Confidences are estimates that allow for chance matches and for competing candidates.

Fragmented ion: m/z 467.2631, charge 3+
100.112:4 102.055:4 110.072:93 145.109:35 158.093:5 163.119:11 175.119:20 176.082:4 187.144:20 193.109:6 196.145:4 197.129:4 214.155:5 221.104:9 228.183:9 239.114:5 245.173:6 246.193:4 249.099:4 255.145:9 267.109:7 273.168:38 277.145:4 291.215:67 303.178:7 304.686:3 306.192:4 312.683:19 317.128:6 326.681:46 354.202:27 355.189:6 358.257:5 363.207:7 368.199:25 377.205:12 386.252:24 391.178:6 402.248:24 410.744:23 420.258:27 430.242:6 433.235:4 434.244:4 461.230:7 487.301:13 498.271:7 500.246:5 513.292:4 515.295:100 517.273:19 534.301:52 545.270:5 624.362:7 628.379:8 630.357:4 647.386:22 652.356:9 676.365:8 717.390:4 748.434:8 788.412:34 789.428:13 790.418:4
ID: (+144.10)-QIEHTLNEK(+144.10) - 99%
Chemical formula: C55[13C]6H102N16[15N]2O19; Mass error: -2.6 ppm; Bonds covered: 8 of 8; Neutral mass: 1398.767 Da
Interpreted peaks:
* 515.295 = b(3)
* 110.072 = imm(H)
* 291.215 = y(1)
* 534.301 = y(3)
* 326.681 = b(4)^2+
* 273.168 = b(1)
* 145.109 = tag ion
* 420.258 = y(2)
* 368.199 = b(5)-H2O^2+
* 386.252 = b(2)
* 402.248 = y(2)-H2O
* 647.386 = y(4)
* 517.273 = y(3)-NH3
* 487.301 = a(3)
* 377.205 = b(5)^2+
* 652.356 = b(4)
* 221.104 = internal-HT-H2O
* 748.434 = y(5)
* 624.362 = a(4)
* 498.271 = b(3)-NH3
* 267.109 = internal-EH
* 245.173 = a(1)
* 358.257 = a(2)
* 239.114 = internal-HT
* 434.244 = y(6)-H2O^2+
* 249.099 = internal-EH-H2O
* 630.357 = y(4)-NH3
* 102.055 = imm(E)

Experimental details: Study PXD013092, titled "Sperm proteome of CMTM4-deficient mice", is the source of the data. The specimen is from Mus musculus. Experimental condition: material: sperm; itraq mix: Cmtm4 knockout and wild type. The digestion used trypsin. Note that the instrument was Q Exactive.